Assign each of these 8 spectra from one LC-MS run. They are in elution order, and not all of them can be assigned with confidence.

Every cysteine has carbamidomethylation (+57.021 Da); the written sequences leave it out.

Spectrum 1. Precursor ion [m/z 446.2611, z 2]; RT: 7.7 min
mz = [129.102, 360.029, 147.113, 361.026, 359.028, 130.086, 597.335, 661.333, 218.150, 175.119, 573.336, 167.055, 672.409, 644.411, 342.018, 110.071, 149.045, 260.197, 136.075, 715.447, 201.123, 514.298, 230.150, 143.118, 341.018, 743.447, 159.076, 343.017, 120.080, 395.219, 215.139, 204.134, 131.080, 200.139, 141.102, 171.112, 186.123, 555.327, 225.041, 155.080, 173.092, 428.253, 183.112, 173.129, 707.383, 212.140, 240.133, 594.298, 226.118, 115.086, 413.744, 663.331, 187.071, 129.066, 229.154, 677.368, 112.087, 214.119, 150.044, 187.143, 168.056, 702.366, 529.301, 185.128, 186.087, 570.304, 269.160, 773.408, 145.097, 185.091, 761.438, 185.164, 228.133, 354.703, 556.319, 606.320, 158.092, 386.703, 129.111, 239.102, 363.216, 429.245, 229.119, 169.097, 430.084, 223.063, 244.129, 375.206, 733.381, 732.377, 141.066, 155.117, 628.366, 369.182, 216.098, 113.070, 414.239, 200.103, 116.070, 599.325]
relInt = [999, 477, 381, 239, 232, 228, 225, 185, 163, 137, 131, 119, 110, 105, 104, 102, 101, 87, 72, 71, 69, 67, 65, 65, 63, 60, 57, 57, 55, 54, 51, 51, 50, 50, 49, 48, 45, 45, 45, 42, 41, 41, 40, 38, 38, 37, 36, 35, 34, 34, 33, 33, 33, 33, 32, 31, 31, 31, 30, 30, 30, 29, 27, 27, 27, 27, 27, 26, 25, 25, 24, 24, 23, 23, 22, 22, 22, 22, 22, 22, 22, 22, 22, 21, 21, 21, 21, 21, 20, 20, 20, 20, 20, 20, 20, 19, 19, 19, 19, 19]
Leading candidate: no confident match
Neutral mass: 890.508 Da

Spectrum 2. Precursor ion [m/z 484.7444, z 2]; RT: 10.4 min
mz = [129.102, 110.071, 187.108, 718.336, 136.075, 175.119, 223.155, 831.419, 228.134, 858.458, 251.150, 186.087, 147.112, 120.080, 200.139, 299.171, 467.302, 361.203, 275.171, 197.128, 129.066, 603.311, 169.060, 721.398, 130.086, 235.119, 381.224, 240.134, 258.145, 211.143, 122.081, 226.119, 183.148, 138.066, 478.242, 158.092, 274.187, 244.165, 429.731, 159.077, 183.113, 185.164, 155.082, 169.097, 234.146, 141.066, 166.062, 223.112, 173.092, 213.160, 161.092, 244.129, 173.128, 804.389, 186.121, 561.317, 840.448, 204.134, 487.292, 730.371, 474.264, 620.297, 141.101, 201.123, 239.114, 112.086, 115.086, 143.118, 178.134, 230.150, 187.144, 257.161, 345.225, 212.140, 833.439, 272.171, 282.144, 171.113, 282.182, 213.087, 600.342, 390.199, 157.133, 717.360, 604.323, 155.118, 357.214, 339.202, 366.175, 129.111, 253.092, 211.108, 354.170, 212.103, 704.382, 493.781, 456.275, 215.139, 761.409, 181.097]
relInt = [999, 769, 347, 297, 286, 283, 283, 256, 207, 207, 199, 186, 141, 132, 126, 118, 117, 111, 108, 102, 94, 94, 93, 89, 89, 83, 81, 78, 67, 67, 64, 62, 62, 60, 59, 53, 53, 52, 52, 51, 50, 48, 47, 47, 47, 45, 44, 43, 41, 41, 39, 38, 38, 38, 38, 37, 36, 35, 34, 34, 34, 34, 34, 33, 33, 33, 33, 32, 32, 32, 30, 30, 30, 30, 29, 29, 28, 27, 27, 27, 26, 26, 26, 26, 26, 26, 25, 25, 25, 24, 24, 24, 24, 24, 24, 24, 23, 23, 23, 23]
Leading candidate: HLDEEVAR (highly likely)
Theoretical neutral mass: 967.4723 Da | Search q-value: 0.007 | Neutral mass: 967.474 Da
Identified fragments: 175.119 = y1 +R, 345.225 = y3 +VA, 474.264 = y4 +E, 603.311 = y5 +E, 718.336 = y6 +D, 831.419 = y7 +L, 251.150 = b2 +HL, 366.175 = b3 +D, 158.092 = y1-NH3, 223.155 = a2, 110.071 = H immonium, 112.086 = R-NH3 immonium

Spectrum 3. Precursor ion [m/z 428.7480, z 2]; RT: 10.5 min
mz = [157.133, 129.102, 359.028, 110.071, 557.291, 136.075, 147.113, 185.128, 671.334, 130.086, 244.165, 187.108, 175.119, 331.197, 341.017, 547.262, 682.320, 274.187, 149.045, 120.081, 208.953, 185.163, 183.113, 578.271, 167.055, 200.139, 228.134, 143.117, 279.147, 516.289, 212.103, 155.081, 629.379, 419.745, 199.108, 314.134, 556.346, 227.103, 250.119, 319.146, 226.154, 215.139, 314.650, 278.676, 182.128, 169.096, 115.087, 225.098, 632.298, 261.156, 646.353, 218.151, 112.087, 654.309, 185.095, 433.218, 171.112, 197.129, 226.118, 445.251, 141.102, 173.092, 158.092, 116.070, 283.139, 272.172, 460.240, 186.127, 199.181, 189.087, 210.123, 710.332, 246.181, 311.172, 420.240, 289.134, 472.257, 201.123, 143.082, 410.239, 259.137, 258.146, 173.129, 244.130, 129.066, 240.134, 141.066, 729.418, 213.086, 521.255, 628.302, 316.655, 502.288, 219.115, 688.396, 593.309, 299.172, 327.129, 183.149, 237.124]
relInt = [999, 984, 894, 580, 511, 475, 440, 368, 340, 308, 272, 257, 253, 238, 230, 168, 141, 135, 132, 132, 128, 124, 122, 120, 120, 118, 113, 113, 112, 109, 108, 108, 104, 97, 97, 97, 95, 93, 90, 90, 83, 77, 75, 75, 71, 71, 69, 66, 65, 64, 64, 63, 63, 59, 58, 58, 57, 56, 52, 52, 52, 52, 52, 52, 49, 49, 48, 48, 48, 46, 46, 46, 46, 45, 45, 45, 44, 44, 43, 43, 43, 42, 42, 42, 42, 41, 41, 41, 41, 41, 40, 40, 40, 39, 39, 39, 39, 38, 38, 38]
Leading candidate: unidentified
Neutral mass: 855.481 Da

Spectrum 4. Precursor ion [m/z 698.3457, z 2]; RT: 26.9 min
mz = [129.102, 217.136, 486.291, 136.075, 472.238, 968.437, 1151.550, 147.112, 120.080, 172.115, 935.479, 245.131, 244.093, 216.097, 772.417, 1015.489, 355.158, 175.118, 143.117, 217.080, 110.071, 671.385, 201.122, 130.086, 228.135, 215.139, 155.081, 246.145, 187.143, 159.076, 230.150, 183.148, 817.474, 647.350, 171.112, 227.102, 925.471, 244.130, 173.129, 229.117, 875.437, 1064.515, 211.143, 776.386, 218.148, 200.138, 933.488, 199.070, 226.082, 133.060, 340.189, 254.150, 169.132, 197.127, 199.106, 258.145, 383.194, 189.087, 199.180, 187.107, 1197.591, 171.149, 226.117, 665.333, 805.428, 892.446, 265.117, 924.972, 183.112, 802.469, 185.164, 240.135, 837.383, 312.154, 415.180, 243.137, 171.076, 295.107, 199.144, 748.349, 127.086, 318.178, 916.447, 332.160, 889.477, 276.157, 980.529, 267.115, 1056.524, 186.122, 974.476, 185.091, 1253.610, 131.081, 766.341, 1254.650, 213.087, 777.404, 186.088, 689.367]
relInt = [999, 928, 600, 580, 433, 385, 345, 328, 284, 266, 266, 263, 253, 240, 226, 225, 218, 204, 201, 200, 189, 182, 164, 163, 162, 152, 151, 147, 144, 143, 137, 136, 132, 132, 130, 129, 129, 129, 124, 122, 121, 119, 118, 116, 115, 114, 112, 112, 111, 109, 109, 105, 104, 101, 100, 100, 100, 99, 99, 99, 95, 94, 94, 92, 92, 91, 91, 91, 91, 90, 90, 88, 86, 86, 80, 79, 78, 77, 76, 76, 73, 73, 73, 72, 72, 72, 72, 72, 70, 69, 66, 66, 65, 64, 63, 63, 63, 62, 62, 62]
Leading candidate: MLSEYTGQPLEK (almost certain)
Theoretical neutral mass: 1394.6752 Da | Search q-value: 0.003 | Neutral mass: 1394.677 Da
Identified fragments: 147.112 = y1 +K, 276.157 = y2 +E, 486.291 = y4 +PL, 772.417 = y7 +TGQ, 935.479 = y8 +Y, 1064.515 = y9 +E, 1151.550 = y10 +S, 245.131 = b2 +ML, 332.160 = b3 +S, 129.102 = y1-H2O, 130.086 = y1-NH3, 258.145 = y2-H2O, 217.136 = a2, 136.075 = Y immonium

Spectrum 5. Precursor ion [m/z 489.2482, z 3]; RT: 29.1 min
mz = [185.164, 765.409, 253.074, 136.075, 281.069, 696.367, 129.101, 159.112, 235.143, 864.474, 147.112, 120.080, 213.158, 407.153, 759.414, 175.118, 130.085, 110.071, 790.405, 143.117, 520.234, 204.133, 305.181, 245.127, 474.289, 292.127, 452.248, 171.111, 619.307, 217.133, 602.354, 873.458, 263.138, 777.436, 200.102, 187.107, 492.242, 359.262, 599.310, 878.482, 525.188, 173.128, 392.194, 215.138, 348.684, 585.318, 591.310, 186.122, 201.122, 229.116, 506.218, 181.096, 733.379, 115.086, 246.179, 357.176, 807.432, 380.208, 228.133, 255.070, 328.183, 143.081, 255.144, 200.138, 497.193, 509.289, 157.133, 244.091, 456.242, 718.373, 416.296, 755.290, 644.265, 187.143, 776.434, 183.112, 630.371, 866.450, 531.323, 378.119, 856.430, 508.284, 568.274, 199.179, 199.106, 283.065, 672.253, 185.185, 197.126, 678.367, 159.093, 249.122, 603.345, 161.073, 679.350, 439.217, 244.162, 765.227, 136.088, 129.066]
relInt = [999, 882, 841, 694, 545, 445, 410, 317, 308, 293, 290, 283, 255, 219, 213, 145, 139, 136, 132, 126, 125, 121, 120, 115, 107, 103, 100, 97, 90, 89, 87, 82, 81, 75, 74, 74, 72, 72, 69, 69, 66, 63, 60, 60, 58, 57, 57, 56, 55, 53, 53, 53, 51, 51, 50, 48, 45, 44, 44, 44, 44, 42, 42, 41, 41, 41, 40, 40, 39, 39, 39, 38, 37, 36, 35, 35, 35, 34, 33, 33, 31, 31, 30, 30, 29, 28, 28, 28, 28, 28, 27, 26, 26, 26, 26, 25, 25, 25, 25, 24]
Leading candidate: YVAAGMNPMDLKR (about even)
Neutral mass: 1464.723 Da
Identified fragments: 175.118 = y1 +R, 416.296 = y3 +LK, 531.323 = y4 +D, 759.414 = y6 +PM, 380.208 = y6^2, 873.458 = y7 +N, 263.138 = b2 +YV, 200.138 = y3-NH3^2, 856.430 = y7-NH3, 245.127 = b2-H2O, 235.143 = a2, 136.075 = Y immonium

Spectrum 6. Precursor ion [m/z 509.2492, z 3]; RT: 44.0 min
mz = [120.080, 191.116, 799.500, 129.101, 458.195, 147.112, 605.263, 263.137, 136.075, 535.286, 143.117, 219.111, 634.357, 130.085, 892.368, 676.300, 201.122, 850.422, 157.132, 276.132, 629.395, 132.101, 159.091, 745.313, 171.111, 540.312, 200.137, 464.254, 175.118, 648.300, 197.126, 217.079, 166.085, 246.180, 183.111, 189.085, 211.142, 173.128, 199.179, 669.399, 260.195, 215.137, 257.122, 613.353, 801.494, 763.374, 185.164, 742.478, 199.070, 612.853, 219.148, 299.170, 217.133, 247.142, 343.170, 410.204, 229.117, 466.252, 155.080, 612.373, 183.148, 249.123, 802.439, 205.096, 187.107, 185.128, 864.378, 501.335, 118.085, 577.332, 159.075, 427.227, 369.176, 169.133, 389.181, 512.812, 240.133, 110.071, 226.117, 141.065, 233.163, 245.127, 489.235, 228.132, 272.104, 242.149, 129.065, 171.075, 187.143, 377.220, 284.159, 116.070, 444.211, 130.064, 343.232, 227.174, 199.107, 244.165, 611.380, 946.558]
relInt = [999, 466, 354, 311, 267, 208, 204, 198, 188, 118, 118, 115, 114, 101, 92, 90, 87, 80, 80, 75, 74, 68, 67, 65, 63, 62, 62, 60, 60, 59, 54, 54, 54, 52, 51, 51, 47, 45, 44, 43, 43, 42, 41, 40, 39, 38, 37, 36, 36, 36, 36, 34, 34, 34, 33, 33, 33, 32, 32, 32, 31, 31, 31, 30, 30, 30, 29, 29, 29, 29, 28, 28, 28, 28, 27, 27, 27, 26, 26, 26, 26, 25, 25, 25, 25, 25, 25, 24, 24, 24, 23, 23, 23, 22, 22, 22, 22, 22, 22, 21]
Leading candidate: RADDFASEVASMVK (almost certain)
Theoretical neutral mass: 1524.7242 Da | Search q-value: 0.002 | Neutral mass: 1524.726 Da
Identified fragments: 147.112 = y1 +K, 246.180 = y2 +V, 377.220 = y3 +M, 464.254 = y4 +S, 535.286 = y5 +A, 634.357 = y6 +V, 850.422 = y8 +SE, 343.170 = b3 +RAD, 458.195 = b4 +D, 605.263 = b5 +F, 676.300 = b6 +A, 892.368 = b8 +SE, 129.101 = y1-H2O, 130.085 = y1-NH3, 745.313 = b7-H2O, 648.300 = a6, 864.378 = a8, 389.181 = internal-VASM, 120.080 = F immonium
Likely also present: AFGLQQLIK (2+, m/z 509.31): 219.111 = b2, 260.195 = y2, 276.132 = b3, 501.335 = y4, 629.395 = y5, 742.478 = y6, 799.500 = y7

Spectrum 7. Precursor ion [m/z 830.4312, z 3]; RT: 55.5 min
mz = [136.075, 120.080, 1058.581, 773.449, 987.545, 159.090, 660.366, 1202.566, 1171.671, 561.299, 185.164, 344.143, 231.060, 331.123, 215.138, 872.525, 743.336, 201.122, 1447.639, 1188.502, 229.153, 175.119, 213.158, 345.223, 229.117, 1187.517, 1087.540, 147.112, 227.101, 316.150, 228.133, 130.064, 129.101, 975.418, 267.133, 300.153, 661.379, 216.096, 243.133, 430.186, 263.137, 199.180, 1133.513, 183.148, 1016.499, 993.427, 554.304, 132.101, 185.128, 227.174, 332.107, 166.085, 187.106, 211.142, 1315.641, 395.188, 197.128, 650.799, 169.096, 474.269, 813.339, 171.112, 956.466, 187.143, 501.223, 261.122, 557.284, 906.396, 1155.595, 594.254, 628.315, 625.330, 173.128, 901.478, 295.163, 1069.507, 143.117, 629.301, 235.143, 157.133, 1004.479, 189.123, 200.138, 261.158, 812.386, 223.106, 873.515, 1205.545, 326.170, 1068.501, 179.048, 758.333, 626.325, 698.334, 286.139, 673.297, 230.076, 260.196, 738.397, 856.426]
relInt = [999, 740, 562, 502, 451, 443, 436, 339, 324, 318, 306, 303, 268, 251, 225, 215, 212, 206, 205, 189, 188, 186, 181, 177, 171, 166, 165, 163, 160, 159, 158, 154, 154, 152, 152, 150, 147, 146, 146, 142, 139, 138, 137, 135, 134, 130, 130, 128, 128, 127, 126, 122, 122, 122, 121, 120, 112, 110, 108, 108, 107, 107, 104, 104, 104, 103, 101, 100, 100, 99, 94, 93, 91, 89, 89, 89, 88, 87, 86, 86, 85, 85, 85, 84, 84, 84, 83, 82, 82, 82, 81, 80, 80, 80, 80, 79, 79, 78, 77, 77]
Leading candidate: EDSVLEIAFVTPEGERLETNLK (less likely)
Neutral mass: 2488.272 Da
Identified fragments: 147.112 = y1 +K, 260.196 = y2 +L, 873.515 = y7, 332.107 = b3 +EDS, 673.297 = b6 +VLE, 1004.479 = b9 +IAF, 129.101 = y1-H2O, 120.080 = F immonium

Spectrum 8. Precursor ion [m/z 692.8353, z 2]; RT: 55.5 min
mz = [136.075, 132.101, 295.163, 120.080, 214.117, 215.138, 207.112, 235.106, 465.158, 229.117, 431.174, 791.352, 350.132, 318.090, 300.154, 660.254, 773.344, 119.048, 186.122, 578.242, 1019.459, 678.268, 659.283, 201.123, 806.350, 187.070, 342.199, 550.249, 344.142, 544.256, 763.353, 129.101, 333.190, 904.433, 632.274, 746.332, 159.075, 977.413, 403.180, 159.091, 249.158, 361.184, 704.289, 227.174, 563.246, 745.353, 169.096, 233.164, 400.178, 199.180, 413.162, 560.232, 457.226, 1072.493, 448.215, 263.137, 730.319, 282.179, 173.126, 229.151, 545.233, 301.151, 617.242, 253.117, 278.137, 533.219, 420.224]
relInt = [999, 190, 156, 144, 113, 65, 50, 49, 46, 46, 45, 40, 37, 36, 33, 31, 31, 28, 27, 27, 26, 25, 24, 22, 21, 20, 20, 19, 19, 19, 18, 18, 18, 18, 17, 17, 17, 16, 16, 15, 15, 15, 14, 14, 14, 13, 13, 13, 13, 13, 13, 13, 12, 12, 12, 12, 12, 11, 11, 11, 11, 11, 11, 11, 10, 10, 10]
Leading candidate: DFLTEQGIDALY (less likely)
Neutral mass: 1383.656 Da
Identified fragments: 295.163 = y2 +LY, 791.352 = b7, 904.433 = b8 +I, 1019.459 = b9 +D, 773.344 = b7-H2O, 1072.493 = b10-H2O, 235.106 = a2, 159.075 = internal-DA-CO, 187.070 = internal-DA, 201.123 = internal-ID-CO, 215.138 = internal-LT, 229.117 = internal-ID, 300.154 = internal-IDA, 120.080 = F immonium, 136.075 = Y immonium

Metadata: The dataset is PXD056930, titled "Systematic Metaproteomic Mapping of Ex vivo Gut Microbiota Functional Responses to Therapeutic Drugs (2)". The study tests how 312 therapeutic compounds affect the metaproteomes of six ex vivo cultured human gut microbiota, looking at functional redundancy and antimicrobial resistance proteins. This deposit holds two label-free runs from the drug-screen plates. Sample conditions: organism: human gut metagenome; material: feces (ex vivo cultured gut microbiota). Proteolytic enzyme: trypsin. These are HCD spectra acquired on Orbitrap Exploris 480.